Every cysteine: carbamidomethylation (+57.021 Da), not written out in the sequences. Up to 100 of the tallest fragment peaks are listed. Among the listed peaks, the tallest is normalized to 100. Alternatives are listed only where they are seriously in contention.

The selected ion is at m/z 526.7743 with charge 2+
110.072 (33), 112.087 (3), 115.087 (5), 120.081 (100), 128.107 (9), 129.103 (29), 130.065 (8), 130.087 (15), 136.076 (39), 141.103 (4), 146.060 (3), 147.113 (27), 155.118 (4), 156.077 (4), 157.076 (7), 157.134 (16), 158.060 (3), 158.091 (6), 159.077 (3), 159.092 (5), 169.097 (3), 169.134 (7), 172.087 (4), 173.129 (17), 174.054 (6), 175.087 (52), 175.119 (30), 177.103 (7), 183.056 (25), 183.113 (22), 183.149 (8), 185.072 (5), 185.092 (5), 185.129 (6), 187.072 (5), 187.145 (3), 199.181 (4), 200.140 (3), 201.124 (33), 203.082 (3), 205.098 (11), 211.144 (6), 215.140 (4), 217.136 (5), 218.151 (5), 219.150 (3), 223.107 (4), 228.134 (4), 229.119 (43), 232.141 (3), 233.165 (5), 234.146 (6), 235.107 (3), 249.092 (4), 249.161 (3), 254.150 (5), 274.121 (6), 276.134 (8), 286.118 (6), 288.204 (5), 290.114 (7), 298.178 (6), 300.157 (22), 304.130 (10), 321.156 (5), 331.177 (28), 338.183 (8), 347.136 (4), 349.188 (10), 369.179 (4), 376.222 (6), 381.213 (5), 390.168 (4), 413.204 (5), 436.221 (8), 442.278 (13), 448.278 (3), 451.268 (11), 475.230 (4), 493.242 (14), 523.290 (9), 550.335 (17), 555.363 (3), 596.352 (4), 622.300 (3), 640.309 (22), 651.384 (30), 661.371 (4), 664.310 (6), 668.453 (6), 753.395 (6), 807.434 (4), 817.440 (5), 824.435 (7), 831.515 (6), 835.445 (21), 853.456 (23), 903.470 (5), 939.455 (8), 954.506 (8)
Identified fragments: 120.08 imm(F); 129.10 y1-H2O; 130.09 y1-NH3; 147.11 y1; 159.09 imm(W); 201.12 a2; 229.12 b2; 300.16 b3; 331.18 y2-H2O; 347.14 internal-GSW(+15.99); 349.19 y2; 436.22 y3; 475.23 y4-H2O; 493.24 y4; 622.30 y5-H2O; 640.31 y5; 753.40 y6; 824.44 y7; 939.46 y8
Best candidate: LDALFGSW(+15.99)K, probability 0.90
Modifications: oxidation on W8
Calculated monoisotopic mass: 1051.5338 Da
Mass error: +0.2 ppm
Bond coverage: 8 of 8
Species: Spodoptera frugiperda
Measured neutral mass: 1051.534 Da

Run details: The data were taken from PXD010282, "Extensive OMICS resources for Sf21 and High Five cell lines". Species in the dataset: Spodoptera frugiperda and Trichoplusia ni. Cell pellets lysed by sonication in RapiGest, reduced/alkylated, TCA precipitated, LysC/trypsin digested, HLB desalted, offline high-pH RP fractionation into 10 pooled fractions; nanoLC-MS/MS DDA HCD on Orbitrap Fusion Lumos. Experimental condition: strain: Sf21; material: cells; extract: tryptic peptides, high pH reversed-phase prefractionated; method: MaxQuant Andromeda peak list, HCD FTMS. Proteins were cut into peptides with trypsin. Note that fragments of known charge are reported as if singly charged.